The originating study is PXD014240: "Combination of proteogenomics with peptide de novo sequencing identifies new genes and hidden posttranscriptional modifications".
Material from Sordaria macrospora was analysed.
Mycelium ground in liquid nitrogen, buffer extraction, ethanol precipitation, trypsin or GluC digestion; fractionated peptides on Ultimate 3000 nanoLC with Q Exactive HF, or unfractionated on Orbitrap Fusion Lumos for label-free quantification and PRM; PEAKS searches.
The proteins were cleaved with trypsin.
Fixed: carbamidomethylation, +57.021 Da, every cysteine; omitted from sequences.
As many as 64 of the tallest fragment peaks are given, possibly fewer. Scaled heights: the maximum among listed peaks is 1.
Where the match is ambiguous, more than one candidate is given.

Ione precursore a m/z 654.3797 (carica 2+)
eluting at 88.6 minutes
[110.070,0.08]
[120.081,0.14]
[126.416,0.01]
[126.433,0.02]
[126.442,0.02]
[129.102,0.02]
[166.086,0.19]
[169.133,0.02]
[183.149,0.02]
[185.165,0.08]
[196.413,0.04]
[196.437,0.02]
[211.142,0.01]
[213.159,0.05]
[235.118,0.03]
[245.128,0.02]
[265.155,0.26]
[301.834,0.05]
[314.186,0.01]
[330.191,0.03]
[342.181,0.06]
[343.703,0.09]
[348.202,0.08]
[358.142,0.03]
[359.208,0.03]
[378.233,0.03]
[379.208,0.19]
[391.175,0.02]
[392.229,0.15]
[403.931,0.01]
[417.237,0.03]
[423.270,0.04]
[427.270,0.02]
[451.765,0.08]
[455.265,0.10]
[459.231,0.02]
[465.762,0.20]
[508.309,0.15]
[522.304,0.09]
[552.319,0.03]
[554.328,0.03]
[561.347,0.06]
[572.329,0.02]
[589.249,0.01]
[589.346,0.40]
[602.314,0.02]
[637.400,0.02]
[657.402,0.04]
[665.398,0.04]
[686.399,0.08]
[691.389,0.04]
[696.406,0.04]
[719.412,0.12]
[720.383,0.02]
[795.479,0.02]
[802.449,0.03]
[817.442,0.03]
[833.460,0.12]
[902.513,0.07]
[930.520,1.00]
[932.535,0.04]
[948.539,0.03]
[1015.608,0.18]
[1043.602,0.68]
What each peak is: y1 +F 166.09, y2 +V 265.16, y6 719.41, b3 +LQH 379.21, b5 +PL 589.35, b6 +P 686.40, b6^2 343.70, b7^2 +P 392.23, b8 +F 930.52, b8^2 465.76, b9 +L 1043.60, b9^2 522.30, b4-17 459.23, a5 561.35, a9 1015.61, internal-PL-28 183.15, internal-LV-28 185.17, internal-PL 211.14, internal-LV 213.16, internal-HP 235.12, internal-PF 245.13, internal-PPF 342.18, internal-HPL 348.20, internal-LPPF 455.27, internal-PLPPF 552.32, internal-PLPPFL 665.40, immonium H 110.07, immonium F 120.08
Assignment: LQHPLPPFLVF
Chance of being right: 99%
Modifications: none
Theoretical neutral mass: 1306.7438 Da
Residues the ladder does not order: L1-H3, P4-L5